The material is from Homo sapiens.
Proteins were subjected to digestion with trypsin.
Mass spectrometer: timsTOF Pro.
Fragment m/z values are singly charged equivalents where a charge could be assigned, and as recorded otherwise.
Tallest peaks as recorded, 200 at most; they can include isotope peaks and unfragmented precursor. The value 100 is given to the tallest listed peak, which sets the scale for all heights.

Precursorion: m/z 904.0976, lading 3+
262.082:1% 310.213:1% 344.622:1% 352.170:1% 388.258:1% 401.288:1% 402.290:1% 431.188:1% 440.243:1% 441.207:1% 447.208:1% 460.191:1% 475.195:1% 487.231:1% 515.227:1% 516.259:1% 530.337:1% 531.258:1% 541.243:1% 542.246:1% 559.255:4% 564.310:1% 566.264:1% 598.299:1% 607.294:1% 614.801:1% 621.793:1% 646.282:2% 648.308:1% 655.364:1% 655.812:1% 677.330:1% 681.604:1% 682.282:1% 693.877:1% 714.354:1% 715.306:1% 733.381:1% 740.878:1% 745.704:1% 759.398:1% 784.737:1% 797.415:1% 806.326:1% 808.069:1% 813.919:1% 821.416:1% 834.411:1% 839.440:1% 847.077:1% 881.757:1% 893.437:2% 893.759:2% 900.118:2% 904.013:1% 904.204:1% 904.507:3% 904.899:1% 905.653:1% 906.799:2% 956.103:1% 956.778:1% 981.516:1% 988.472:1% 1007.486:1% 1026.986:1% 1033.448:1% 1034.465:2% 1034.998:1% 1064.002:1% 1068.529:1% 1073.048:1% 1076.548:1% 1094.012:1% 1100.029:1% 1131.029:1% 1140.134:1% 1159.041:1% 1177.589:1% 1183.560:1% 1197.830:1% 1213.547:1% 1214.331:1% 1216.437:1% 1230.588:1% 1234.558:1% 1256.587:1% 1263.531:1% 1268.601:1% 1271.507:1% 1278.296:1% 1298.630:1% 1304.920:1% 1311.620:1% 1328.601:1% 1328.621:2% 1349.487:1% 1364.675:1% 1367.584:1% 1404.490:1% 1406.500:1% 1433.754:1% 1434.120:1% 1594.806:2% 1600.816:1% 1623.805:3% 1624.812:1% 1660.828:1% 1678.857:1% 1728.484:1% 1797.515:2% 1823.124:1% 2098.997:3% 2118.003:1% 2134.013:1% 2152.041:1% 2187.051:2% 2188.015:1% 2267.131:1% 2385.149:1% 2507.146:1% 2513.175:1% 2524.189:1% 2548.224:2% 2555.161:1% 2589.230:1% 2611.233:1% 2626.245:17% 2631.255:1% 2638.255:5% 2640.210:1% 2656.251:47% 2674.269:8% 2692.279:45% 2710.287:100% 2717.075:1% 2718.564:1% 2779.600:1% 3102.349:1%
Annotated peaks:
- y3, 401.288
- b4, 460.191
- y4, 530.337
- a5, 531.258
- b5-H2O, 541.243
- b5, 559.255
- b6, 646.282
- y9 2+, 648.308
- b7, 806.326
- y13 2+, 839.440
- b9, 1033.448
- y20 2+, 1256.587
- b21 2+, 1268.601
- b12-NH3, 1311.620
- b12, 1328.621
- y13-NH3, 1660.828
- y17-H2O, 2134.013
- y17, 2152.041
- p, 2710.287
Potential peptides: {"TPC[+57.0215]TVSC[+57.0215]NIPVVSGK[+162.0528]EC[+57.0215]EEIIR": 0.30, "none of these": 0.70}
Observed mass: 2709.271 Da